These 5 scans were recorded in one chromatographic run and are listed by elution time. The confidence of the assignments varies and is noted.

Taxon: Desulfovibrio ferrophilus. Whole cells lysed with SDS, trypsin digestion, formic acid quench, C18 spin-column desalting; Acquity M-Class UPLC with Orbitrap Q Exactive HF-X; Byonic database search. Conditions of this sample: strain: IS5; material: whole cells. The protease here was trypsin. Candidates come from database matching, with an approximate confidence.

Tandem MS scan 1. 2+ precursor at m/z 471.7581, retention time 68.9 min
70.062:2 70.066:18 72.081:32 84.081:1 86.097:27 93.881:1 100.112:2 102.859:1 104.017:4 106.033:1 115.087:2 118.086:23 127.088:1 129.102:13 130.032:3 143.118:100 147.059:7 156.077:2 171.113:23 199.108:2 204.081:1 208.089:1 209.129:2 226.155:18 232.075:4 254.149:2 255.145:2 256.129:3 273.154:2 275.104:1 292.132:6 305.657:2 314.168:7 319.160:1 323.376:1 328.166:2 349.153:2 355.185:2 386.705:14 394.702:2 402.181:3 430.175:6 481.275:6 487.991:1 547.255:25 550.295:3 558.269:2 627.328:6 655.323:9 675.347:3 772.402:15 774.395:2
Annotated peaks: 70.066 is imm P | 72.081 is imm V | 84.081 is imm K-NH3 | 86.097 is imm L/I | 118.086 is y1 | 143.118 is a2 | 171.113 is b2 | 199.108 is internal PT | 204.081 is internal GC[+71.0371]-CO | 226.155 is internal PK | 232.075 is internal GC[+71.0371] | 256.129 is internal PTG | 292.132 is y2 | 349.153 is y3 | 386.705 is y7 2+ | 430.175 is internal PTGC[+71.0371] | 481.275 is internal PKPTG | 547.255 is y5 | 655.323 is internal PKPTGC[+71.0371] | 675.347 is y6 | 772.402 is y7
Ranking:
- GLPKPTGC[+71.0371]V: 0.70

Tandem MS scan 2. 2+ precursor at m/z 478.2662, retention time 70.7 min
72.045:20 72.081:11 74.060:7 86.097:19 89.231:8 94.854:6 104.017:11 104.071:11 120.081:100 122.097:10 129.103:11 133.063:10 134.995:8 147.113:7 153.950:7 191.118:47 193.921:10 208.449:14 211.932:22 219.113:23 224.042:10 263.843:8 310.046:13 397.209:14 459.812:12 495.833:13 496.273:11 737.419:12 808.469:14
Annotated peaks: 72.081 is imm V | 86.097 is imm L/I | 120.081 is imm F | 129.103 is y1-H2O | 147.113 is y1 | 191.118 is a2 | 219.113 is b2 | 397.209 is y3 | 496.273 is y4 | 737.419 is y7
Ranking:
- FAAGIVSYK: 0.99
Modified residues: none
Intensity explained: 54%
Bond coverage: 4 of 8

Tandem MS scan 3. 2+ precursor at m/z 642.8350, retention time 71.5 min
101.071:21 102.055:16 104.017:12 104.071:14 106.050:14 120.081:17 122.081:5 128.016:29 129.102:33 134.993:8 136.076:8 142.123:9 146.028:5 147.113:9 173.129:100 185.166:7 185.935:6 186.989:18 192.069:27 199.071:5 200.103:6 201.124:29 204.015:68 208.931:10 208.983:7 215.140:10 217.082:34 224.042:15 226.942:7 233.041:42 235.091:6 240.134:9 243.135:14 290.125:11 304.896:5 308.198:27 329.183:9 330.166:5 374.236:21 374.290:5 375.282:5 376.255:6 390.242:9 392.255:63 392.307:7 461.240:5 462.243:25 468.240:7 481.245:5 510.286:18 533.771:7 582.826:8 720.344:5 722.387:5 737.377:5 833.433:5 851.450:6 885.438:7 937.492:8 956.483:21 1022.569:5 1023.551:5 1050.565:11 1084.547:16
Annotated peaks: 101.071 is imm Q | 102.055 is imm E | 106.050 is y1 | 120.081 is imm F | 136.076 is imm Y | 173.129 is a2 | 201.124 is b2 | 217.082 is y2-H2O | 235.091 is y2 | 329.183 is b3 | 330.166 is y3-H2O | 461.240 is internal AFLE | 462.243 is internal AYRA | 533.771 is y9-H2O 2+ | 722.387 is y6 | 885.438 is y7 | 937.492 is b8 | 956.483 is y8 | 1050.565 is b9 | 1084.547 is y9
Ranking:
- SIQAYRAFLES: 0.99
Modified residues: none
Intensity explained: 38%
Bond coverage: 7 of 10

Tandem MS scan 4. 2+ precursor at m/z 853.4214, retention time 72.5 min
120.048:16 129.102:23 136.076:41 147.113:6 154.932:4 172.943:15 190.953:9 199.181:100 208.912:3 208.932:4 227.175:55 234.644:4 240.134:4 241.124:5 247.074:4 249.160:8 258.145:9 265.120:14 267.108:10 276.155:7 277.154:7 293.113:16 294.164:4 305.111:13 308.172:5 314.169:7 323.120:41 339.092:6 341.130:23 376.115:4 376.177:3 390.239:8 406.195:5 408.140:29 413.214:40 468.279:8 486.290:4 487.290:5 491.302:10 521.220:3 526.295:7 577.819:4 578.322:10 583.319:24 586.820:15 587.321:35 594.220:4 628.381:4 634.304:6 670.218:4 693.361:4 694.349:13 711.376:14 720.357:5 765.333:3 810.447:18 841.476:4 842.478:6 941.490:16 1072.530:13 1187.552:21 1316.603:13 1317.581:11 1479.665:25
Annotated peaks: 129.102 is y1-H2O | 136.076 is imm Y | 147.113 is y1 | 199.181 is a2 | 227.175 is b2 | 247.074 is internal DM | 249.160 is internal IY-CO | 258.145 is y2-H2O | 265.120 is internal YE-CO | 267.108 is internal HE | 276.155 is y2 | 277.154 is internal IY | 293.113 is internal YE | 308.172 is internal GIH | 376.115 is internal EDM | 390.239 is b3 | 406.195 is internal IYE | 408.140 is internal YED | 413.214 is y3 | 526.295 is y4 | 583.319 is y5 | 634.304 is b5 | 693.361 is y6-H2O | 694.349 is y6-NH3 | 711.376 is y6 | 810.447 is y7 | 941.490 is y8 | 1072.530 is y9 | 1187.552 is y10 | 1316.603 is y11 | 1479.665 is y12
Ranking:
- IIYEDMMVQGIHEK: 0.99
Modified residues: none
Intensity explained: 65%
Bond coverage: 12 of 13

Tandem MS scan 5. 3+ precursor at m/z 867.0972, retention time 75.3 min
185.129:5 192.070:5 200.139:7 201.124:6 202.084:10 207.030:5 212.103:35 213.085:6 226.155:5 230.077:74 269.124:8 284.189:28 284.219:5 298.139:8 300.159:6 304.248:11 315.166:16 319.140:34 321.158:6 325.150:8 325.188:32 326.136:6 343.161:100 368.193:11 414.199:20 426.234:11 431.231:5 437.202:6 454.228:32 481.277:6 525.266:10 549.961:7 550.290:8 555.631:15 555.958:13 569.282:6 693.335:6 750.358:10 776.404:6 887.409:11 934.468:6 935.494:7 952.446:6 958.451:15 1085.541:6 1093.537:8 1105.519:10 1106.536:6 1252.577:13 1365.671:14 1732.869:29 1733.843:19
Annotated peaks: 185.129 is internal IA | 202.084 is a2 | 212.103 is internal PN | 230.077 is b2 | 269.124 is internal PGN | 315.166 is a3 | 319.140 is y2 | 325.150 is b3-H2O | 325.188 is internal PNL | 326.136 is b3-NH3 | 343.161 is b3 | 368.193 is internal PGNV | 414.199 is b4 | 454.228 is internal PNLE | 481.277 is internal PGNVL | 693.335 is y5 | 750.358 is y6 | 887.409 is y7 | 958.451 is y8 | 1093.537 is y19 2+ | 1105.519 is y9 | 1252.577 is y10 | 1365.671 is y11 | 1732.869 is y15
Ranking:
- NDIAPNLEPGNVLFFAHGFNIHY: 0.99
Modified residues: none
Intensity explained: 69%
Bond coverage: 12 of 22